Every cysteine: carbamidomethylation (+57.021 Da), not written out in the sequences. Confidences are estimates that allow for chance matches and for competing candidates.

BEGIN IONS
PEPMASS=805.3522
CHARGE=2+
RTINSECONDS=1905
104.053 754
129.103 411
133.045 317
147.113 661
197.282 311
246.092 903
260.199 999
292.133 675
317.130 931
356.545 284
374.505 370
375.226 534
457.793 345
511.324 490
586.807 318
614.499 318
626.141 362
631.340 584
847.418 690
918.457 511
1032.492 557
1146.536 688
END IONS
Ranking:
* MNAM(+15.99)NNASENAADLK, almost certain
Calculated mass: 1608.6872 Da
Error: +1.6 ppm
Intensity explained: 68%
Precursor neutral mass: 1608.690 Da
Residues whose order the peaks leave open: M1-N2, S8-E9, N10-A12
Fragment ions: 104.05 [immonium M], 129.10 [y1-18], 147.11 [y1], 246.09 [b2], 260.20 [y2], 317.13 [b3], 375.23 [y3], 631.34 [y6], 847.42 [y8], 918.46 [y9], 1032.49 [y10], 1146.54 [y11]

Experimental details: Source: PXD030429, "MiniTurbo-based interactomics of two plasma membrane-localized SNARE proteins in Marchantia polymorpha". Sample: Marchantia polymorpha. Digestion of the proteins employed trypsin. Acquired on Q Exactive with HCD.